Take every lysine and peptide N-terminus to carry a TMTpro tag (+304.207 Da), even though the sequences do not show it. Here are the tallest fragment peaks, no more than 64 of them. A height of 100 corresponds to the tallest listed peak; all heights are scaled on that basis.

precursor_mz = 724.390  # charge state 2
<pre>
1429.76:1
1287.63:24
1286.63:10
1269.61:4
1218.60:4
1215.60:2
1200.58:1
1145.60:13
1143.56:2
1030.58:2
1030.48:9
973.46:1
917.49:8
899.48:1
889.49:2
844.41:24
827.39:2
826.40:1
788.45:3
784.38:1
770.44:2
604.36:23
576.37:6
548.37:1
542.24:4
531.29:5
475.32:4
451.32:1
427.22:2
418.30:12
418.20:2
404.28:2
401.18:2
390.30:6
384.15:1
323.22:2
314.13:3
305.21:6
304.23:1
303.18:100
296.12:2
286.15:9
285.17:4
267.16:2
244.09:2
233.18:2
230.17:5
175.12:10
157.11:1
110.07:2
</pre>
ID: LGEPSEIDQR (99%)
PTMs: only the fixed ones | Calculated mass: 1446.7639 Da | Share of listed intensity explained: 80% | Cleavages seen: 8 of 9 | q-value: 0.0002 | Protein match: WASH complex subunit 4 (Washc4, Q3UMB9) | Position in protein: 303-312 | Organism: Mus musculus | Measured neutral mass: 1446.765 Da | Order not fixed by the main ion series: P4-S5
Fragment ions:
175.12: y1
303.18: y2
418.20: y3
531.29: y4
844.41: y7
973.46: y8
1030.48: y9
418.30: b1
475.32: b2
604.36: b3
788.45: b5
917.49: b6
1030.58: b7
1145.60: b8
157.11: y1-H2O
285.17: y2-H2O
286.15: y2-NH3
401.18: y3-NH3
826.40: y7-H2O
827.39: y7-NH3
770.44: b5-H2O
899.48: b6-H2O
390.30: a1
576.37: a3
889.49: a6
244.09: DQ internal
296.12: EPS-H2O internal
314.13: EPS internal
427.22: PSEI internal
542.24: PSEID internal
305.21: whole tag

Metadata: Taxonomy: Mus musculus. Experimental condition: strain: C57BL/6J; genotype: wild type; mixed in run: ages 6, 15, 24 and 30 months. Protein cleavage by trypsin. Tandem mass spectra were obtained on Orbitrap Fusion Lumos.